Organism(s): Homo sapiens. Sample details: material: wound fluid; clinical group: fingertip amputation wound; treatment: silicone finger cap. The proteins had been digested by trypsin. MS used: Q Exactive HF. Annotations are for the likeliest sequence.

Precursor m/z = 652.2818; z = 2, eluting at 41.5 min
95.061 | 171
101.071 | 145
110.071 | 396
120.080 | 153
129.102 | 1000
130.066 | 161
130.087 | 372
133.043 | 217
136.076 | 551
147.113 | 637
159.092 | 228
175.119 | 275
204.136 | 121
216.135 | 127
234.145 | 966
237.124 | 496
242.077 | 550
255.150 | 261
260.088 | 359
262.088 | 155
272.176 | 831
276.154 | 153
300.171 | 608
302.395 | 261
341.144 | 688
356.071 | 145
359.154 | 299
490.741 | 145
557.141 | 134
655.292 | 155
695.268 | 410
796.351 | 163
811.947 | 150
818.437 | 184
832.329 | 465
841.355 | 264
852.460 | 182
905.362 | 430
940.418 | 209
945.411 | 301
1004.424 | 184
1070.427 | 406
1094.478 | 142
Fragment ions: 110.071: imm. H; 129.102: y1-H2O; 130.087: y1-NH3; 133.043: imm. C(cam); 147.113: y1; 216.135: y2-H2O; 234.145: y2; 242.077: b3-H2O; 260.088: b3; 341.144: b4-H2O; 359.154: b4; 695.268: y6; 832.329: y7; 945.411: y8; 1070.427: b10
Top candidate: [Formyl]-GSSVIHC[Carbamidomethyl]DADSK
Estimated probability: 0.60
Not ruled out: GSS[Formyl]VIHC[Carbamidomethyl]DADSK (prob. 0.15); GS[Formyl]SVIHC[Carbamidomethyl]DADSK (prob. 0.10)
Localization is not certain.
From protein: C4b-binding protein alpha chain (C4BPA, P04003) | Organism: Homo sapiens | Neutral mass: 1302.549 Da